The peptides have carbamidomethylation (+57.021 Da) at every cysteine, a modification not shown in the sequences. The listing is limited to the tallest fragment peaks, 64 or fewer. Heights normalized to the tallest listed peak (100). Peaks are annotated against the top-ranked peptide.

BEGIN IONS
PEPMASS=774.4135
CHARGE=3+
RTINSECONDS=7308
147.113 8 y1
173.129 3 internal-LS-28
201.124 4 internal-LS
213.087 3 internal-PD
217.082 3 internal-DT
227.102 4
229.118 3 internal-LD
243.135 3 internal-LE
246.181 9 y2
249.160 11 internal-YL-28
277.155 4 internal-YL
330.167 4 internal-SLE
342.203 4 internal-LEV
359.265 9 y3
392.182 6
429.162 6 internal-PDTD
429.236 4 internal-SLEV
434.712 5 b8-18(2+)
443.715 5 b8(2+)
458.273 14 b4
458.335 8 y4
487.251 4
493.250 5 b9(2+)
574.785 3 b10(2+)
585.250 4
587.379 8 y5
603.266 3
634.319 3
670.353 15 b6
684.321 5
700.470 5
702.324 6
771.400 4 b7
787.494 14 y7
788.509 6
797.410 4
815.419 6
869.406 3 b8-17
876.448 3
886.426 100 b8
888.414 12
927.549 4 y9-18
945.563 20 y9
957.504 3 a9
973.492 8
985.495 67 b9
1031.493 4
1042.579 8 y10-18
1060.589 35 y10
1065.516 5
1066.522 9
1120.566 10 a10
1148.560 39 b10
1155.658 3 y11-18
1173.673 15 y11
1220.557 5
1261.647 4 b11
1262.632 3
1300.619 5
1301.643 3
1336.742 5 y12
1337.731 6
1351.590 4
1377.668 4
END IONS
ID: RLSTPDTDVYLDGTSLEVIVK
Conf.: 99%
Chemical formula: C102H169N25O36
Theoretical neutral mass: 2320.2162 Da
Intensity explained: 79%
Cleavages seen: 14 of 20
Observed mass: 2320.219 Da
Stretches of unproven order: R1-T4, P5-D6, G13-T14, S15-L16
Likely interfering peptide: DYLELRDDEAMPEISGDISR (3+, m/z 775.36): b3 392.182, y6 634.319, y8 876.448, y9 973.492, b11 1351.590

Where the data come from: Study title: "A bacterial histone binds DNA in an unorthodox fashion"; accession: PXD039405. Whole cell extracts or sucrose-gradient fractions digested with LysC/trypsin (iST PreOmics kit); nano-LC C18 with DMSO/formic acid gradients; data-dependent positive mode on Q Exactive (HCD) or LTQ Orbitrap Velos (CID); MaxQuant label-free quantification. Experimental condition: organism: Bdellovibrio bacteriovorus; material: cells; extract: whole cell extract; method: Q Exactive, HCD, 120 min gradient. Enzyme: trypsin. Fragmentation was carried out by HCD.